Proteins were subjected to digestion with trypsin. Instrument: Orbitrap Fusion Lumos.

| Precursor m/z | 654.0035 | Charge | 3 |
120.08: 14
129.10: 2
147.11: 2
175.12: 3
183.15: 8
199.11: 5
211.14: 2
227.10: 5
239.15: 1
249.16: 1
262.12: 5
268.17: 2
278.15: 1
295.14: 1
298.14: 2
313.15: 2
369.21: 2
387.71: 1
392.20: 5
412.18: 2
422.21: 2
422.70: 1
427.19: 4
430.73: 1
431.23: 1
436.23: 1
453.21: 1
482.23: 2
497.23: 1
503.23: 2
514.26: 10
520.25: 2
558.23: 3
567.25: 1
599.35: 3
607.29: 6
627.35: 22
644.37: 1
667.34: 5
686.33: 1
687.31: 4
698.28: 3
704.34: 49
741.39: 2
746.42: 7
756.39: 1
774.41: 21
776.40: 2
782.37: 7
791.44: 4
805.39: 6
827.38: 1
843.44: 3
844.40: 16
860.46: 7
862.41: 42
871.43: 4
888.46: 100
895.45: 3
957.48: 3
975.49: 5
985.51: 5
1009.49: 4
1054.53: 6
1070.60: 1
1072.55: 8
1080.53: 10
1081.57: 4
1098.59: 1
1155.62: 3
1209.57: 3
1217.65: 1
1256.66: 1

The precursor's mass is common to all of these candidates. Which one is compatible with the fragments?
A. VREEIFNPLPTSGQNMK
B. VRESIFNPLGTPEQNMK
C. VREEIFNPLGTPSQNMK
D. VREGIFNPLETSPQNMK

Pick C, VREEIFNPLGTPSQNMK.

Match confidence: 99%
What each peak is: 888.46 [b7], 704.34 [y6], 862.41 [y8], 627.35 [b5], 774.41 [b6], 844.40 [y8-H2O], 120.08 [b2-NH3++], 514.26 [b4], 183.15 [internal-PL-CO], 1072.55 [y10], 860.46 [a7], 746.42 [a6], 805.39 [y7], 1054.53 [y10-H2O], 607.29 [y5], 975.49 [y9], 262.12 [internal-FN], 392.20 [y3], 199.11 [internal-TP], 985.51 [b8], 871.43 [b7-NH3], 687.31 [y6-NH3], 427.19 [internal-PSQN], 1081.57 [b9-NH3], 957.48 [y9-H2O], 1155.62 [b10], 558.23 [internal-PSQNM], 599.35 [a5], 503.23 [y4-NH3], 211.14 [internal-PL], 268.17 [internal-PLG], 520.25 [y4], 313.15 [internal-PSQ], 147.11 [y1], 369.21 [internal-PLGT], 129.10 [y1-H2O], 1070.60 [a9], 1098.59 [b9], 295.14 [y5-H2O++], 686.33 [y6-H2O], 1256.66 [b11], 239.15 [b2-NH3], 422.70 [y8-H2O++], 387.71 [b6++], 278.15 [y2], 497.23 [b4-NH3]